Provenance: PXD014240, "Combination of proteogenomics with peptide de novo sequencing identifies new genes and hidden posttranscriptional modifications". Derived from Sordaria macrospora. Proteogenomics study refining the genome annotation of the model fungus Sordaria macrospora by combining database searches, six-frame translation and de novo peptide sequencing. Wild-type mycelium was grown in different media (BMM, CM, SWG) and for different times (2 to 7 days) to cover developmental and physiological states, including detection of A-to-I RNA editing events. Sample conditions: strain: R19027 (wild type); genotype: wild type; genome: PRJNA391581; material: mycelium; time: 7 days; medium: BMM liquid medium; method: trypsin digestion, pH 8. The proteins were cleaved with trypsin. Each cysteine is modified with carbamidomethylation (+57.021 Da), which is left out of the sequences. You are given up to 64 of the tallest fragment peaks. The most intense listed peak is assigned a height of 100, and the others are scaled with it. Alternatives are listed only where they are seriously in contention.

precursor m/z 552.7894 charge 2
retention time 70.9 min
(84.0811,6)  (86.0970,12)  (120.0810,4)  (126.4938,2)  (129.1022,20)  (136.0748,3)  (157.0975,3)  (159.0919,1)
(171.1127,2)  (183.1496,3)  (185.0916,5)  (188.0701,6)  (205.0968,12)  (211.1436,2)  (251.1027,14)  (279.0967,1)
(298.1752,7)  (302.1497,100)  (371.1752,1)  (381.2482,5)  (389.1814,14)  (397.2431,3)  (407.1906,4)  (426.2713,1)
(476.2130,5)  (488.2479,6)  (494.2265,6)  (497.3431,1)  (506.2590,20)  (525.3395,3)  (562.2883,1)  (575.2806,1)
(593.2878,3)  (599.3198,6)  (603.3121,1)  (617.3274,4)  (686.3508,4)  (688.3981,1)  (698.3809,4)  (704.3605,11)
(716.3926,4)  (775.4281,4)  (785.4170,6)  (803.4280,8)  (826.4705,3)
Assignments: 84.0811 [immonium K-NH3], 86.0970 [immonium L/I], 136.0748 [immonium Y], 157.0975 [int. SP-CO], 159.0919 [immonium W], 183.1496 [int. PL-CO], 185.0916 [int. SP], 205.0968 [y1], 211.1436 [int. PL], 251.1027 [a2], 279.0967 [b2], 298.1752 [int. PLS], 302.1497 [y2], 371.1752 [y3-H2O], 389.1814 [y3], 397.2431 [int. VPLS], 407.1906 [b3], 488.2479 [b4-H2O], 506.2590 [b4], 599.3198 [y5], 603.3121 [b5], 688.3981 [a6], 698.3809 [y6], 716.3926 [b6], 775.4281 [a7], 785.4170 [b7-H2O], 803.4280 [b7], 826.4705 [y7]
Best candidate: DYKVPLSPW
How sure: 0.99
Calculated monoisotopic mass: 1103.5651 Da | Precursor mass error: -0.8 ppm | Matched intensity: 76% | Cleavages seen: 7 of 8 | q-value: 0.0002 | Precursor neutral mass: 1103.564 Da | Termini: one end was not made by the enzyme